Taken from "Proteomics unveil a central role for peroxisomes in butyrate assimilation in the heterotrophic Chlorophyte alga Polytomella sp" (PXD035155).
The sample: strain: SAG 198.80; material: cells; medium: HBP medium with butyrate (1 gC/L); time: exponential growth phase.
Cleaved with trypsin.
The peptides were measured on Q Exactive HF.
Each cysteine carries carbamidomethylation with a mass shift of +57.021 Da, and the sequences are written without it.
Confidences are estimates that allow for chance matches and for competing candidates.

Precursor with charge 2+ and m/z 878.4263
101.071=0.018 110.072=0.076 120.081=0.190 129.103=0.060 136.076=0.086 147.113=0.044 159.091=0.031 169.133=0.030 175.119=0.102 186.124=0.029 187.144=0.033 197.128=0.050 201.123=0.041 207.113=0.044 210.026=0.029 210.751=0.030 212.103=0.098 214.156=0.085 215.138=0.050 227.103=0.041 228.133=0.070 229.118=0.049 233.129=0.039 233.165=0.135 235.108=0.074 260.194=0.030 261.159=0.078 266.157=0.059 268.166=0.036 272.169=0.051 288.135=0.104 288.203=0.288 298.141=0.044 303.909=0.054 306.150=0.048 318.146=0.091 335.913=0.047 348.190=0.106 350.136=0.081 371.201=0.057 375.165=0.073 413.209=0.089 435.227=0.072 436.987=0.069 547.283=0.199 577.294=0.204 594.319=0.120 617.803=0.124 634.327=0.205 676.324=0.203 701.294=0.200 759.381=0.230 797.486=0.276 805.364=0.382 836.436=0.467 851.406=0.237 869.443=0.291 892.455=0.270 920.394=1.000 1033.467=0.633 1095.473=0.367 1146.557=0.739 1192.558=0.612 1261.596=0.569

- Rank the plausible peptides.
  LFSFDLLDEEGSDIR [99%]

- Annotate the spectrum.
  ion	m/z
immonium F	120.081
y1	175.119
internal-DL-CO	201.123
internal-FS-CO	207.113
internal-DL	229.118
a2	233.165
internal-FS	235.108
b2	261.159
y2	288.203
b3	348.190
internal-SFD	350.136
y5	547.283
y6	676.324
y7	805.364
y8	920.394
y9	1033.467
y10	1146.557
y11	1261.596

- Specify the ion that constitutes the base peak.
  Ion: y8. m/z: 920.394. Corresponds to the last 8 residues (DEEGSDIR), charge 1+.

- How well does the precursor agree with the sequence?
  The calculated value is m/z 878.4254, and the resulting error is +1.0 ppm.

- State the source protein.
  Replication protein A subunit (PPAR00522_LOCUS19775, A0A7S0YR29, Polytomella parva), residues 394 to 408.

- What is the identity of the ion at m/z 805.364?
  What appears at m/z 805.364 is y7, namely the last 7 residues (EEGSDIR), charge 1+.